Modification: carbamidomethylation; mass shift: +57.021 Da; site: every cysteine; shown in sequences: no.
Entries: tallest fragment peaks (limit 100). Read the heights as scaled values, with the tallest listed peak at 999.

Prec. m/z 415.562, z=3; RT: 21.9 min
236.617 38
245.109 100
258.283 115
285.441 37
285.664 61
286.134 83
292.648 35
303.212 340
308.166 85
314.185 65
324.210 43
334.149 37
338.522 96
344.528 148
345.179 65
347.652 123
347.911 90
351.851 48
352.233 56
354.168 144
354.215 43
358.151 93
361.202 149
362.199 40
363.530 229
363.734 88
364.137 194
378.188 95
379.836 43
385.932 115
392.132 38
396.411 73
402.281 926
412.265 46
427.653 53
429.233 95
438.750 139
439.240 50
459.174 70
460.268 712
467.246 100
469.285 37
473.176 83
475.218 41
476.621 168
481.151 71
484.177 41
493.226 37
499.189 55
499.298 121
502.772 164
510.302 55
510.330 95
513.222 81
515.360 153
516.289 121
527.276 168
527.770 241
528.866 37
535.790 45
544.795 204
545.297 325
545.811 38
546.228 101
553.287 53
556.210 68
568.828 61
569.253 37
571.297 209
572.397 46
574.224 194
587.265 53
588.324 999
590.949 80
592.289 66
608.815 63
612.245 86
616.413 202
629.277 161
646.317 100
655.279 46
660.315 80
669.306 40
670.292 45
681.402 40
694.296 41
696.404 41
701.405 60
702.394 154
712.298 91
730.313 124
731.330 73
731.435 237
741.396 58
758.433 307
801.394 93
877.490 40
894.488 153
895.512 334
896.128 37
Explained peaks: {"303.212": "y2", "402.281": "y3", "515.360": "y4", "616.413": "y5", "731.435": "y6", "894.488": "y7", "516.289": "y8²⁺", "544.795": "y9²⁺", "363.530": "y9³⁺", "629.277": "b5", "730.313": "b6", "535.790": "b9²⁺", "877.490": "y7-NH3", "438.750": "y7-H2O²⁺", "439.240": "y7-NH3²⁺", "712.298": "b6-H2O", "527.276": "b9-NH3²⁺", "358.151": "GHY internal", "429.233": "DTLV internal", "473.176": "GHYD internal", "493.226": "YDTL internal"}
Assignment: (carb)-LGHYDTLVKR
Assignment confidence: fairly high
Not ruled out: none
Calculated mass: 1243.6673 Da; Protein: Protein S100 (JEQ12_000892, A0A836D6Y9); Protein positions: 22-31; Protein's organism: Ovis aries; Order not shown by the fragments: none

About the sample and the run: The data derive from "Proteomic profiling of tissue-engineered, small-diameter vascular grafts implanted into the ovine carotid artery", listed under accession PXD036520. Sample source (organism): Ovis aries. Peptides were produced with trypsin as the protease. Instrument of acquisition: timsTOF Pro.